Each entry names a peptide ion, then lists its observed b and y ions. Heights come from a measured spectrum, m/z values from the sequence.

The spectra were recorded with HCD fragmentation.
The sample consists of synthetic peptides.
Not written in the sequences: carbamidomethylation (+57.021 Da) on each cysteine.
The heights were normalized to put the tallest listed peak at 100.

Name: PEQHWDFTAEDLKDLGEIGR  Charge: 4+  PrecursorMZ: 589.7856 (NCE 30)
[227.103, 20] <b2>;[339.653, 19] <b5 2+>;[345.224, 21] <y3>;[397.167, 68] <b6 2+>;
[444.251, 28] <y8 2+>;[470.701, 39] <b7 2+>;[474.267, 18] <y4>;[492.220, 41] <b4>;
[500.793, 71] <y9 2+>;[521.225, 32] <b8 2+>;[531.289, 59] <y5>;[556.743, 19] <b9 2+>;
[558.306, 28] <y10 2+>;[571.590, 17] <b14 3+>;[622.828, 42] <y11 2+>;[644.373, 37] <y6>;
[658.346, 81] <y12 2+>;[678.778, 43] <b11 2+>;[708.870, 55] <y13 2+>;[753.694, 24] <y19 3+>;
[759.400, 100] <y7>;[782.404, 44] <y14 2+>;[793.326, 25] <b6>;[839.918, 28] <y15 2+>

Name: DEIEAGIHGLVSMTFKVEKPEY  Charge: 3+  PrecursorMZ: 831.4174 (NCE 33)
[182.081, 11] <y1>;[245.077, 100] <b2>;[311.124, 2] <y2>;[358.161, 28] <b3>;
[408.177, 68] <y3>;[446.742, 6] <y7 2+>;[487.203, 13] <b4>;[518.259, 2] <b10 2+>;
[520.277, 4] <y8 2+>;[536.271, 16] <y4>;[558.241, 3] <b5>;[570.800, 5] <y9 2+>;
[615.262, 9] <b6>;[665.314, 9] <y5>;[679.837, 6] <y11 2+>;[727.353, 3] <b14 2+>;
[728.346, 4] <b7>;[764.383, 14] <y6>;[814.424, 12] <y14 2+>;[882.953, 26] <y15 2+>;
[892.477, 11] <y7>;[914.469, 2] <b17 2+>;[939.495, 2] <y16 2+>;[968.006, 11] <y17 2+>;
[978.990, 2] <b18 2+>;[1003.524, 10] <y18 2+>;[1035.510, 5] <b10>;[1039.546, 4] <y8>;
[1068.046, 12] <y19 2+>;[1124.588, 4] <y20 2+>;[1134.579, 4] <b11>;[1140.594, 4] <y9>;
[1358.666, 5] <y11>;[1457.734, 2] <y12>

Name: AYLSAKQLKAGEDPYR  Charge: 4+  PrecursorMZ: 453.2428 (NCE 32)
[175.119, 15] <y1>;[218.121, 10] <y3 2+>;[235.108, 19] <b2>;[275.635, 1] <y4 2+>;
[338.182, 12] <y2>;[435.235, 100] <y3>;[435.570, 4] <y11 3+>;[459.245, 4] <b13 3+>;
[459.249, 4] <y12 3+>;[468.233, 6] <y8 2+>;[488.260, 26] <y13 3+>;[502.300, 1] <b9 2+>;
[524.775, 4] <y9 2+>;[525.954, 21] <y14 3+>;[550.262, 11] <y4>;[580.309, 16] <y15 3+>;
[588.804, 8] <y10 2+>;[652.852, 15] <y11 2+>;[688.364, 15] <b13 2+>;[688.370, 15] <y12 2+>;
[731.886, 38] <y13 2+>;[736.326, 28] <y6>;[788.428, 5] <y14 2+>;[807.363, 39] <y7>;
[935.458, 12] <y8>;[1048.542, 9] <y9>;[1176.601, 3] <y10>